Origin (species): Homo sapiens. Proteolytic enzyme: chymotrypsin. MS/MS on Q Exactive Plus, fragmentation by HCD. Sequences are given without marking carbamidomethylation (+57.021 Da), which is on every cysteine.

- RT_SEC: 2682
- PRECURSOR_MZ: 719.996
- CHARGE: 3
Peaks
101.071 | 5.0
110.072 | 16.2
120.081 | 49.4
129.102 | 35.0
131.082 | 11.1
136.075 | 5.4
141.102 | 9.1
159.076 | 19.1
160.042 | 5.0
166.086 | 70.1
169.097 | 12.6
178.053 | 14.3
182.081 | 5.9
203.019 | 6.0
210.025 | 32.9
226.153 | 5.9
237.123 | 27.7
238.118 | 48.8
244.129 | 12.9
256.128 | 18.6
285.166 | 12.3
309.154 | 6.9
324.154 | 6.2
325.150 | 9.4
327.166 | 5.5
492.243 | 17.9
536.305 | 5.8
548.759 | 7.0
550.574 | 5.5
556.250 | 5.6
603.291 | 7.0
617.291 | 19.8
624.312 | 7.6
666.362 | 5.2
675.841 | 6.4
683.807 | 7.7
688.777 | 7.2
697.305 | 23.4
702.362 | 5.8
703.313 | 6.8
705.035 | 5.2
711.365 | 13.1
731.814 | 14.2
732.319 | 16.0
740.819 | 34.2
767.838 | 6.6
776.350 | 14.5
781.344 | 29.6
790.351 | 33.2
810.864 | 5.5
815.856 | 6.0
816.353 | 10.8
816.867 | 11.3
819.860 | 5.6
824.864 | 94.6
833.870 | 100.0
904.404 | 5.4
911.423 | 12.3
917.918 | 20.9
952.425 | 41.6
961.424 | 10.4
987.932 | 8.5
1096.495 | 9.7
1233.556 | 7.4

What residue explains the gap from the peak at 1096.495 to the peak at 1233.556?
The difference is 137.061, which corresponds to histidine (H), residue mass 137.059.

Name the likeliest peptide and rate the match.
RQPGGQTADNAHCSVSPASAF
Assignment confidence: very high

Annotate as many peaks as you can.
833.870  b16 2+
824.864  b16-H2O 2+
166.086  y1
120.081  imm F
238.118  int(SPA-H2O)
952.425  b19-H2O 2+
740.819  b14 2+
790.351  b15 2+
781.344  b15-H2O 2+
237.123  y2
697.305  b13 2+
917.918  b18 2+
617.291  b12 2+
159.076  int(AS)
256.128  int(SPA)
492.243  y5
110.072  imm H
732.319  b14-NH3 2+
731.814  b14-H2O 2+
169.097  int(PA)
285.166  b2
911.423  b9
131.082  int(AS-CO)
961.424  b19 2+
1096.495  b11
141.102  int(PA-CO)
987.932  b20-H2O 2+
624.312  b6
1233.556  b12
548.759  b11 2+
767.838  y15 2+
324.154  y3
327.166  int(PASA)
101.071  imm Q

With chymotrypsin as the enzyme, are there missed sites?
None were missed.